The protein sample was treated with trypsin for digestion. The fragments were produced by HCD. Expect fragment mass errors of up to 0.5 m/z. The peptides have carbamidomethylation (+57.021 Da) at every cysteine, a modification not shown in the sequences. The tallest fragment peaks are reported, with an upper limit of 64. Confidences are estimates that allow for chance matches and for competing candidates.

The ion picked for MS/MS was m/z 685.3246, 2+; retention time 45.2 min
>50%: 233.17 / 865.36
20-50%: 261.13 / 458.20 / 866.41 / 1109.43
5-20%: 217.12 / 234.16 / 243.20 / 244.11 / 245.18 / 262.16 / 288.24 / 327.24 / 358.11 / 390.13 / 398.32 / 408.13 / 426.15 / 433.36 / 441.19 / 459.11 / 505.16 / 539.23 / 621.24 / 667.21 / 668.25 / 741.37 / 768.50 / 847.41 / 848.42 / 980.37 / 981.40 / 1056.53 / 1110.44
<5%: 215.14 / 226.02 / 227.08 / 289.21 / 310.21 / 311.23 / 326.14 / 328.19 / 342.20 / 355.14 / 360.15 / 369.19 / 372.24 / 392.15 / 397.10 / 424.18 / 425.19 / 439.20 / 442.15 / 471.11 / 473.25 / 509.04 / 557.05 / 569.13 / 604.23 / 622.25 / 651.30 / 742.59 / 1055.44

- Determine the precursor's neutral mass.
  Applying (m/z − 1.00728) × 2 yields 1368.635 Da.

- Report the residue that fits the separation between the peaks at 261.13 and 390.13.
  Delta = 129.00; match: glutamate (E) (residue mass 129.04).

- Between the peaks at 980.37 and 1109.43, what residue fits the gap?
  The gap is 129.06, which matches glutamate (E), residue mass 129.04.

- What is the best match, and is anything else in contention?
  FLEDPFYPGER (almost certain, 99%)

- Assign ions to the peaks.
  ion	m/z
y7	865.36
a2	233.17
y4	458.20
b2	261.13
y7 M+1	866.41
y9	1109.43
y8	980.37
y5	621.24
y4-NH3	441.19
y7 2+	433.36
y6	768.50
y9 M+1	1110.44
y4 M+1	459.11
y7-H2O	847.41
b2-H2O	243.20
b4	505.16
b3	390.13
b3-H2O	372.24
y5 M+1	622.25
y4-NH3 M+1	442.15
y5-NH3	604.23

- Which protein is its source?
  Plipastatin synthase subunit A (ppsA, P39845), residues 825 to 835 (not unique: other genes encoding it, 1).